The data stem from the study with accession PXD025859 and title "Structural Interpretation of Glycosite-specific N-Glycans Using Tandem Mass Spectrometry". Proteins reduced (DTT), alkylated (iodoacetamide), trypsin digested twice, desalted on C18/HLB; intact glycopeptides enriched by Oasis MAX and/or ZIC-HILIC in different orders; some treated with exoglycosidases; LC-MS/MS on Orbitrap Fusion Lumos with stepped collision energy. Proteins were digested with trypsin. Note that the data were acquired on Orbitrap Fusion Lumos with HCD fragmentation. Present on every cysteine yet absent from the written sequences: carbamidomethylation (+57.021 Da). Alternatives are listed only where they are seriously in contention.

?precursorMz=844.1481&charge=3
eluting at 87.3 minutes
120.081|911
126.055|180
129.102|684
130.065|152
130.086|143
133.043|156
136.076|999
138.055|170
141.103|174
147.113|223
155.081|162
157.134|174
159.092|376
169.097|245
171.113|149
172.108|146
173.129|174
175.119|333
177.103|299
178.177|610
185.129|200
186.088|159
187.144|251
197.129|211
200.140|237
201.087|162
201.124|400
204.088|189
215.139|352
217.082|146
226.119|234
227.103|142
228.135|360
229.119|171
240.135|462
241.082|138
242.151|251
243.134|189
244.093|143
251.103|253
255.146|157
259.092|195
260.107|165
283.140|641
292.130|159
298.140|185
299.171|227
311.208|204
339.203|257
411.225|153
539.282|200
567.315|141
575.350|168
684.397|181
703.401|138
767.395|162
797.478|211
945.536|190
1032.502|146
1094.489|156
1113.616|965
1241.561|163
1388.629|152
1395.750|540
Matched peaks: 147.11 -> y1, 703.40 -> y6, 1113.62 -> y10, 1395.75 -> y13, 185.13 -> b2, 684.40 -> b7, 797.48 -> b8, 129.10 -> y1-H2O, 130.09 -> y1-NH3, 157.13 -> a2
Top candidate: ALVTLEGIPAAVPGQPAELQLN[+0.9840]VTK
Estimated probability: 0.80
Close rivals: none close
Observed mass: 2529.422 Da